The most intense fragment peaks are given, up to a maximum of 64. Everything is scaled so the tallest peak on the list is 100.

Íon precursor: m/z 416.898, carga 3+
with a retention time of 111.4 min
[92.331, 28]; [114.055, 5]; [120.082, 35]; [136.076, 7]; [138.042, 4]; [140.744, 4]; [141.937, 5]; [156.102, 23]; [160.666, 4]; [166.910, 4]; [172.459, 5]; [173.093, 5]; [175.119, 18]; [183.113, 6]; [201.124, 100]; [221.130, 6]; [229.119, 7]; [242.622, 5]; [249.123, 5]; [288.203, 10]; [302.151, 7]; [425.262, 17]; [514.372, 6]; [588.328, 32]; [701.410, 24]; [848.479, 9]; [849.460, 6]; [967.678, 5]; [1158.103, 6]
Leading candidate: DLATFLYHLR (confidence 0.99)
Modified residues: none; Bond coverage: 7 of 9; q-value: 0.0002; Observed mass: 1247.672 Da
Marked peaks: 175.119: y1 +R, 288.203: y2 +L, 425.262: y3 +H, 588.328: y4 +Y, 701.410: y5 +L, 848.479: y6 +F, 229.119: b2 +DL, 201.124: a2, 173.093: AT internal, 221.130: TF-CO internal, 249.123: TF internal, 120.082: imm F, 136.076: imm Y

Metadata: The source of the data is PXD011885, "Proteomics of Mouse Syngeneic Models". Material from Mus musculus was analysed. Conditions of this sample: strain: A20; tumor type: B cell lymphoma; extract: membrane-enriched fraction. Proteins were cut into peptides with trypsin. Mass spectrometer: Q Exactive. Fragmentation method: HCD.